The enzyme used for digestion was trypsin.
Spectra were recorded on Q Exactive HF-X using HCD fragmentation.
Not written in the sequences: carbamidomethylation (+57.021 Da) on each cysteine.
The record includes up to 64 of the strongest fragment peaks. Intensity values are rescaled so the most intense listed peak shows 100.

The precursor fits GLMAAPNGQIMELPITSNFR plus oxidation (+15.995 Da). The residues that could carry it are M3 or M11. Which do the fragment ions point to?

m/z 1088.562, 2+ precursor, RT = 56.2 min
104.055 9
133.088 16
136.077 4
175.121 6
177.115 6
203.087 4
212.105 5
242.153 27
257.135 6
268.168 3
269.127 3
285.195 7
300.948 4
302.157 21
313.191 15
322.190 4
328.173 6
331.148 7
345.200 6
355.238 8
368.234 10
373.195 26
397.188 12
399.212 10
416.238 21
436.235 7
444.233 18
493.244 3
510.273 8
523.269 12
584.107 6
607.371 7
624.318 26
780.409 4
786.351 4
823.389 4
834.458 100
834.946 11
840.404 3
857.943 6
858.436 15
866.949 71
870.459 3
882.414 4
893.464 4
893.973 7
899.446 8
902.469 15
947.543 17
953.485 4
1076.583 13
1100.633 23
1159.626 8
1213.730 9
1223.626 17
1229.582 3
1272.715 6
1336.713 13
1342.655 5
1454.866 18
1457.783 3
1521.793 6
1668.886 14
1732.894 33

Assigned site M11: GLMAAPNGQIM(+15.99)ELPITSNFR. b4 at 373.195, y15++ at 866.949 and y15 at 1732.894 will fit M11 but will not fit M3.

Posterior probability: 99%
Marked peaks: 104.055 (immonium M); 175.121 (y1); 203.087 (internal-MA); 212.105 (internal-PN); 242.153 (internal-QI); 269.127 (internal-PNG); 302.157 (b3); 322.190 (y2); 345.200 (a4); 373.195 (b4); 397.188 (internal-PNGQ); 416.238 (a5); 436.235 (y3); 444.233 (b5); 510.273 (internal-PNGQI); 523.269 (y4); 624.318 (y5); 823.389 (b9-NH3); 834.458 (y7); 834.946 (y15-CH4SO++); 857.943 (y15-H2O++); 858.436 (y15-NH3++); 866.949 (y15++); 893.464 (y16-H2O++); 893.973 (y16-H2O++ isotope); 902.469 (y16++); 947.543 (y8); 1076.583 (y9); 1159.626 (y10-CH4SO); 1223.626 (y10); 1229.582 (b12); 1272.715 (y11-CH4SO); 1336.713 (y11); 1342.655 (b13); 1521.793 (y13); 1668.886 (y15-CH4SO); 1732.894 (y15)